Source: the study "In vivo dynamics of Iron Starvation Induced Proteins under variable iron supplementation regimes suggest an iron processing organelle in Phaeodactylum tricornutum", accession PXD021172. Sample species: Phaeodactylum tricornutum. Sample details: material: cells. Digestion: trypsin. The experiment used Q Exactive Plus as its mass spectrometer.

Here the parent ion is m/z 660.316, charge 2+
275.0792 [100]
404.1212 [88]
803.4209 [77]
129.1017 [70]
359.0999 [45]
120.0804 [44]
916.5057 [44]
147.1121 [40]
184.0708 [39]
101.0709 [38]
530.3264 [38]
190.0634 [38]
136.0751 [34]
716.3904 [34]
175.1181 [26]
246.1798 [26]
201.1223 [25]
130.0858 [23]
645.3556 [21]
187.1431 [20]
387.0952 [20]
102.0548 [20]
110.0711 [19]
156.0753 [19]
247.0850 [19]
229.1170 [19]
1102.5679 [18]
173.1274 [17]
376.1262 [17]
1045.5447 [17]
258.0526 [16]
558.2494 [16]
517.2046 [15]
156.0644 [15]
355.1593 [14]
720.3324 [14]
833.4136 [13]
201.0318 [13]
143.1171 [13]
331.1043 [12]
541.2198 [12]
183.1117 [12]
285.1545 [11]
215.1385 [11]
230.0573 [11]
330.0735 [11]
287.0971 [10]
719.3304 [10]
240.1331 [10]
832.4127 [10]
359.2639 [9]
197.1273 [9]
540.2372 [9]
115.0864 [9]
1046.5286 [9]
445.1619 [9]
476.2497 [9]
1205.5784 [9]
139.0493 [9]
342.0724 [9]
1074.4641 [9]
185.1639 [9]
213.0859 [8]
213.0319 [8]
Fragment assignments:
147.1121  y1
246.1798  y2
359.2639  y3
530.3264  y5
645.3556  y6
716.3904  y7
803.4209  y8
916.5057  y9
1045.5447  y10
1102.5679  y11
275.0792  b2
404.1212  b3
517.2046  b4
129.1017  y1-H2O
130.0858  y1-NH3
190.0634  a1
247.0850  a2
376.1262  a3
173.1274  internal-LS-CO
183.1117  internal-LS-H2O
201.1223  internal-LS
285.1545  internal-GNI
287.0971  internal-DGN
102.0548  immonium E
Candidate sequences:
#1 (cam)-C(cam)GELSADGNIVK 0.90
Modified residues: carbamidomethylation on the N-terminus and carbamidomethylation on C1
Theoretical neutral mass: 1318.6187 Da
Intensity explained: 55%
Bond coverage: 10 of 11
From protein: 60S ribosomal protein L10 (PTTT1_LOCUS41520, A0A8J9TUZ2)
Taxon: Phaeodactylum tricornutum
Measured neutral mass: 1318.617 Da
Order not fixed by the main ion series: G8-N9